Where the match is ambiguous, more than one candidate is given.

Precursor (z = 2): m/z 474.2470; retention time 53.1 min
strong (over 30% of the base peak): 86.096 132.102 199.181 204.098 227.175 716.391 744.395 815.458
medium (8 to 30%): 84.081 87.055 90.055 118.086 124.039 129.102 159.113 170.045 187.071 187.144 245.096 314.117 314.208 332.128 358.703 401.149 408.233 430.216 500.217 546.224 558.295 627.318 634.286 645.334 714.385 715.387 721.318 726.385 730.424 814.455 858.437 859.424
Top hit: LLSPM[+15.9949]SVNA
Confidence: confident
PTMs: oxidation on M5
Formula: C40H70N10O14S
Monoisotopic mass: 946.4794 Da
Intensity explained: 59%
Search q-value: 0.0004
From protein: T-complex protein 1 subunit delta (CCT4, P50991)
Precursor neutral mass: 946.479 Da
Order not shown by the fragments: P4-M5, S6-V7
Peak assignments:
y1 90.055
y2 204.098
y6 634.286
y7 721.318
b2 227.175
b3 314.208
b5 558.295
b7 744.395
b8 858.437
y2-NH3 187.071
b6-H2O 627.318
b7-H2O 726.385
a2 199.181
internal PM[+15.9949] 245.096
internal SPM[+15.9949]-H2O 314.117
internal SPM[+15.9949] 332.128
Imm-L/I 86.096
Imm-N 87.055

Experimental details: The sample is from Homo sapiens. Sample conditions: run type: fraction series; strain: SK-N-MC expressing HLA-A*02:01; material: cells; health: Ewing sarcoma; treatment: interferon gamma; dose: 100 IU/mL; time: 24 h; extract: HLA class I peptides (bb7.2 immunoprecipitation); fraction: 8. Proteolytic digestion was not part of the sample preparation. MS2 spectra: HCD, acquired on Orbitrap Fusion.